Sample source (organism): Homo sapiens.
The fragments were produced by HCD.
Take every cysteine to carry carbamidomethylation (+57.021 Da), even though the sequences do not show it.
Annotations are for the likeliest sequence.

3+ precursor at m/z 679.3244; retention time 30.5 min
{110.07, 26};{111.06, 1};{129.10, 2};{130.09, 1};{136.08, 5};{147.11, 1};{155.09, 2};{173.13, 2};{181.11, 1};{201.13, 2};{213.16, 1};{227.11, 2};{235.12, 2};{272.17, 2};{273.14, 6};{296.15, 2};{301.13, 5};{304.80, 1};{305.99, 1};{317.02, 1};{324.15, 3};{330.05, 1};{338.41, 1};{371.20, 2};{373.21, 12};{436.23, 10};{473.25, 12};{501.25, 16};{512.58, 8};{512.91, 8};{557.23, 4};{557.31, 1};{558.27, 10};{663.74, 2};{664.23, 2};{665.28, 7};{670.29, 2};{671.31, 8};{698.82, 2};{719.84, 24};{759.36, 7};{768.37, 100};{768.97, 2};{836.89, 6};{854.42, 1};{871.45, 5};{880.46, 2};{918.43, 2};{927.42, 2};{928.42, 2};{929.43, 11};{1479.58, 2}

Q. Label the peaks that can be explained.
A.
ion	m/z
y2+ +PR	272.17
y4+ +ER	557.31
y7+ +QGE	871.45
y7++	436.23
y9++ +ED	558.27
y11++ +PE	671.31
y12++ +P	719.84
y13++ +P	768.37
y14++ +H	836.89
y15++ +Y	918.43
b2+ +SL	201.13
b4+ +YH	501.25
y7-NH3+	854.42
y13-H2O++	759.36
a2+	173.13
a4+	473.25
internal-PE	227.11
internal-HP	235.12
internal-YH-CO	273.14
internal-YH	301.13
internal-PPPEED	665.28
imm H	110.07
imm Y	136.08

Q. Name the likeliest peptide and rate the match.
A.
1) SLYHPPPEEDQGEERPR, probability 0.99

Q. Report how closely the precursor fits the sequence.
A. With a calculated m/z of 679.3205, the error comes to +5.8 ppm.